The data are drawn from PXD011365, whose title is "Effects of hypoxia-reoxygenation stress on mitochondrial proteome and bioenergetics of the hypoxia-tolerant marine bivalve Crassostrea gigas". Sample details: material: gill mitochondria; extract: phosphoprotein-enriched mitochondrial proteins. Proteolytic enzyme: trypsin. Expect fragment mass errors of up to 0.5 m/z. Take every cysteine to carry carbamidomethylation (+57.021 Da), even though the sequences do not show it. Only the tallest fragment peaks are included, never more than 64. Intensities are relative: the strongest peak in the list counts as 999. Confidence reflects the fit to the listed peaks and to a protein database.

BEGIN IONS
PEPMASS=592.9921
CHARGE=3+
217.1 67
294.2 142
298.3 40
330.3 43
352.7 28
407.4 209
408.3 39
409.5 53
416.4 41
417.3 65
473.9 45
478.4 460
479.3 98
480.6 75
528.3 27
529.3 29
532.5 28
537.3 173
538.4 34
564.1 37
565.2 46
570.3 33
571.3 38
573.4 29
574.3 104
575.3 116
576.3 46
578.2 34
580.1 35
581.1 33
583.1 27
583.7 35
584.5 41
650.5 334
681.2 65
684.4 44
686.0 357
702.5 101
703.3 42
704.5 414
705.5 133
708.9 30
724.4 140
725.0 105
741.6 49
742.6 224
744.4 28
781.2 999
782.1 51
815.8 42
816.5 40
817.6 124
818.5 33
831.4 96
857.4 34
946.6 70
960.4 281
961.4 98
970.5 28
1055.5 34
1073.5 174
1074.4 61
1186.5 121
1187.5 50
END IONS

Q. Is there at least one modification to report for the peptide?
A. No modifications to list.

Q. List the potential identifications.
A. SELSGDLEELILALFK
Confidence in the match: very high

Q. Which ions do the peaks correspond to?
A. [(217.1, "b2"), (294.2, "y2"), (330.3, "b3"), (407.4, "y3"), (408.3, "y3 isotope"), (416.4, "b8^2"), (417.3, "b4"), (473.9, "y8^2"), (478.4, "y4"), (479.3, "y4 isotope"), (537.3, "b10^2"), (571.3, "b6-H2O"), (573.4, "y5-H2O"), (574.3, "y5-NH3"), (650.5, "b12^2"), (684.4, "b7-H2O"), (686.0, "b13^2"), (702.5, "b7"), (704.5, "y6"), (705.5, "y6 isotope"), (724.4, "y13^2"), (742.6, "b14^2"), (781.2, "y14^2"), (817.6, "y7"), (818.5, "y7 isotope"), (831.4, "b8"), (946.6, "y8"), (960.4, "b9"), (961.4, "b9 isotope"), (1073.5, "b10"), (1074.4, "b10 isotope"), (1186.5, "b11"), (1187.5, "b11 isotope")]

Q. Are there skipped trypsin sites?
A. Zero.